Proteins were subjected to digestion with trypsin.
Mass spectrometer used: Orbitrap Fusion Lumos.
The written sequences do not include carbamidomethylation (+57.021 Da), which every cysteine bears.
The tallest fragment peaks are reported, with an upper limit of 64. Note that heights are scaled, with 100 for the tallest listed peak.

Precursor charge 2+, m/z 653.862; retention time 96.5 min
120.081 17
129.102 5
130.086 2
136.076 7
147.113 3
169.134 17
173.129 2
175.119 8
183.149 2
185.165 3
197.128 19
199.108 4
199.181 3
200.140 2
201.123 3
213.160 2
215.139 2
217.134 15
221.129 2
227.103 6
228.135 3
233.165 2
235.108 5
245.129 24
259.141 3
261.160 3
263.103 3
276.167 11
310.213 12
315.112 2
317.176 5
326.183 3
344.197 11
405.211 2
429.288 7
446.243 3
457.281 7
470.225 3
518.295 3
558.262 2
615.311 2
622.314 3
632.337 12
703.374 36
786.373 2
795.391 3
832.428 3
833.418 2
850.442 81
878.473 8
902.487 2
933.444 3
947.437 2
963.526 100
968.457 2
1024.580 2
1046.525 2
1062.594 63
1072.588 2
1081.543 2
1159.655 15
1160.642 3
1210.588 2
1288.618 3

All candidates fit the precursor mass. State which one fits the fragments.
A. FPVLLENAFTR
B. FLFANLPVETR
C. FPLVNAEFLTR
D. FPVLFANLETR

Option: D; peptide: FPVLFANLETR.

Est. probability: 0.99
Peak labels:
- 120.081: imm(F)
- 169.134: int(PV-CO)
- 175.119: y1
- 185.165: int(VL-CO)
- 197.128: int(PV)
- 200.140: int(NL-CO)
- 213.160: int(VL)
- 217.134: a2
- 228.135: int(NL)
- 233.165: int(LF-CO)
- 245.129: b2
- 259.141: y2-NH3
- 261.160: int(LF)
- 276.167: y2
- 310.213: int(PVL)
- 326.183: b3-H2O
- 344.197: b3
- 405.211: y3
- 429.288: a4
- 446.243: int(LFAN)
- 457.281: b4
- 518.295: y4
- 615.311: y5-NH3
- 632.337: y5
- 703.374: y6
- 832.428: y7-H2O
- 833.418: y7-NH3
- 850.442: y7
- 963.526: y8
- 1062.594: y9
- 1159.655: y10